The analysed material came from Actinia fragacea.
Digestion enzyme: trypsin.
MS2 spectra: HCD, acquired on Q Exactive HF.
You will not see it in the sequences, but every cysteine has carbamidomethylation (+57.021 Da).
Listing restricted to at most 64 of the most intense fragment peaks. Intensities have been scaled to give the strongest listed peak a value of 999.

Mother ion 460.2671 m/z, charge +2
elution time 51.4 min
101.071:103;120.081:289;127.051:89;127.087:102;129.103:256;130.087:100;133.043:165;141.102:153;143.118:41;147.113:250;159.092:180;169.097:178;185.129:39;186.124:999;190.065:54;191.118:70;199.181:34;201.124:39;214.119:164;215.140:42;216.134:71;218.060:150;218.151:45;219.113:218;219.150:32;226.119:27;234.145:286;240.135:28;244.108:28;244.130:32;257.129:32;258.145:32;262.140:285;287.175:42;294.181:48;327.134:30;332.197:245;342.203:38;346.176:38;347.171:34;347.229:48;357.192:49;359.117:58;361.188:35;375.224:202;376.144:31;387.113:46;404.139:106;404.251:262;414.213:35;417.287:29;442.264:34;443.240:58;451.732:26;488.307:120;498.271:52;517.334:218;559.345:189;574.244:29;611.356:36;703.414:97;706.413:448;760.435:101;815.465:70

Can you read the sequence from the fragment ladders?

Neutral precursor mass: 918.520 Da, from m/z 460.2671 at charge 2+.

y ladder as read from the C-terminus, with water plus a proton (19.018) as the base:
y1 147.113: +128.095 = K
y2 262.140: +115.027 = D
y3 375.224: +113.084 = L/I
y4 488.307: +113.083 = L/I
y5 559.345: +71.038 = A
y6 706.413: +147.068 = F
From the last y ion to the whole peptide (MH+): 213.11 = possibly G + R, or N + V

From a start of one proton (1.007), the b ions read from the N-terminal end:
b2 214.119: +213.112 = possibly G + R, or N + V
b3 361.188: +147.069 = F

Sequence with mass gaps: <213.112>FALLDK. L is written for L/I.

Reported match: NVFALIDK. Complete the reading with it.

NV accounts for the 213.112 gap (calc. 213.111).
Its calculated mass is 918.517 Da, and the precursor gives 918.520.

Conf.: near certain
Ions assigned:
120.081: imm. F
129.103: y1-H2O
130.087: y1-NH3
147.113: y1
185.129: internal-AL
186.124: a2
191.118: internal-FA-CO
214.119: b2
219.113: internal-FA
244.130: y2-H2O
262.140: y2
332.197: internal-FAL
342.203: internal-LID
361.188: b3
375.224: y3
414.213: b4-H2O
488.307: y4
559.345: y5
706.413: y6